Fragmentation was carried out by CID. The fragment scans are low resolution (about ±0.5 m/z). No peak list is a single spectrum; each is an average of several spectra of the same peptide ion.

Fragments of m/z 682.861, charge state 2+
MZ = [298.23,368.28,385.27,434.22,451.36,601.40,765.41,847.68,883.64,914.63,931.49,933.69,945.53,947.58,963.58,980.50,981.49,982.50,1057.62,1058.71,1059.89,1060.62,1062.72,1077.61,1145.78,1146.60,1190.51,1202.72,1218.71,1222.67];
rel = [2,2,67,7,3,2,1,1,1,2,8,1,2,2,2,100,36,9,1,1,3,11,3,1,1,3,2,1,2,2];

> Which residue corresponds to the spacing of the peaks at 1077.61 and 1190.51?
That is a gap of 112.90, so it matches leucine or isoleucine (L/I) (residue mass 113.08).

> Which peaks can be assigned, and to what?
y3 385.27, y5 601.40, y8 931.49, b1 434.22, b6 980.50, b7 1077.61, b8 1190.51, y3-NH3 368.28, b6 13C 981.49

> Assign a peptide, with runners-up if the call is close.
1. (itraq8)-EC(cam)GITDPLR - 0.99

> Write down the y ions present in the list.
y3, y5 and y8.

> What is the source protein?
Phosphoenolpyruvate carboxylase 2 (PPC2, Q5GM68), residues 545 to 553.

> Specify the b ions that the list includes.
b1, b6, b7 and b8.